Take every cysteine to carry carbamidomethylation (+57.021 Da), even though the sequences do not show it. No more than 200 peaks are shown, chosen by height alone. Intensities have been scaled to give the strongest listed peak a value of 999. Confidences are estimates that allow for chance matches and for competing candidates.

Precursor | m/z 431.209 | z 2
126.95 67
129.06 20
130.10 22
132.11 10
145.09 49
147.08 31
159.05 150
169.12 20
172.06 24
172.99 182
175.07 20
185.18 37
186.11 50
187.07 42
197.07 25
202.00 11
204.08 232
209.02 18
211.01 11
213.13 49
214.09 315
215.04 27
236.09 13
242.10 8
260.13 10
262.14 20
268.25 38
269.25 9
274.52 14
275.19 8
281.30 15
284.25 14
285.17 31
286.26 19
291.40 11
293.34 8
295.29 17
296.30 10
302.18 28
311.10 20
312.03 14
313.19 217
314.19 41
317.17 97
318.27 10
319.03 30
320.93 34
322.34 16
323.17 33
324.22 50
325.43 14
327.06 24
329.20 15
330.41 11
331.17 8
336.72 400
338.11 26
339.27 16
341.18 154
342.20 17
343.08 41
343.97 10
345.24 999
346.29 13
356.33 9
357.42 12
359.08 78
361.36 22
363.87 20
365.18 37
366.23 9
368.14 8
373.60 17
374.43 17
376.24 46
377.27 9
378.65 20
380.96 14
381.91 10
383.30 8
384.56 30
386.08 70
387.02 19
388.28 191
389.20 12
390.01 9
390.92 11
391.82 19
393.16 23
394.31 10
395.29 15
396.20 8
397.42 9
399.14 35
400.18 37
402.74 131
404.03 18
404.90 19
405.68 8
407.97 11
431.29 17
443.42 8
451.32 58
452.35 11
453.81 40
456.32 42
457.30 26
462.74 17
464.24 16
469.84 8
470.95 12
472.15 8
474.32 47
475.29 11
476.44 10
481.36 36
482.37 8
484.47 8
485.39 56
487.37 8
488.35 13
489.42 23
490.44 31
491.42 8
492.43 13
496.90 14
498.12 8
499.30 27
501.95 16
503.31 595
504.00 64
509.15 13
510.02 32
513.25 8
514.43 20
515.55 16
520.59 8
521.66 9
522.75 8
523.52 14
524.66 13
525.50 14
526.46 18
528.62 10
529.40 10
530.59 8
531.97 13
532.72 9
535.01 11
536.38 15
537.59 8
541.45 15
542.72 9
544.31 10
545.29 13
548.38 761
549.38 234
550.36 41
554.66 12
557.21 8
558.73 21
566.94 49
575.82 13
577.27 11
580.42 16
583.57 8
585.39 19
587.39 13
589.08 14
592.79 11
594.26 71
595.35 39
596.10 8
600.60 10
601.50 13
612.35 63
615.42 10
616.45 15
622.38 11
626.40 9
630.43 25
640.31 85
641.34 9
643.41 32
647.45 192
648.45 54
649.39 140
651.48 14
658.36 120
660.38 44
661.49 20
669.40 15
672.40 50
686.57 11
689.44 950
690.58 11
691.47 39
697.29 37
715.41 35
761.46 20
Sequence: GDWS[+27.9949]ALGK
Reliability: strong, 90%
Elemental formula: C38H56N10O13 | Explained intensity: 41% | Cleavages seen: 7 of 7 | Measured neutral mass: 860.403 Da | Order not shown by the fragments: none
Explained peaks: [(130.10, "y1-NH3"), (145.09, "a2"), (147.08, "y1"), (159.05, "Imm-W"), (172.99, "b2"), (204.08, "y2"), (317.17, "y3"), (341.18, "b3-H2O"), (345.24, "y6++"), (359.08, "b3"), (388.28, "y4"), (389.20, "y4 iso1"), (402.74, "y7++"), (503.31, "y5"), (640.31, "b6-H2O"), (641.34, "b6-H2O iso1"), (658.36, "b6"), (689.44, "y6"), (690.58, "y6 iso1"), (697.29, "b7-H2O")]

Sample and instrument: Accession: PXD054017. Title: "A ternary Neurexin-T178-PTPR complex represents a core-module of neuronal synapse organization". The study covers Mus musculus and Rattus norvegicus. Sample conditions: material: brain membrane fraction; treatment: affinity purification with anti-XKR6; method: Orbitrap Elite, CID top10. The digest was prepared with trypsin. Expect fragment mass errors of up to 0.5 m/z.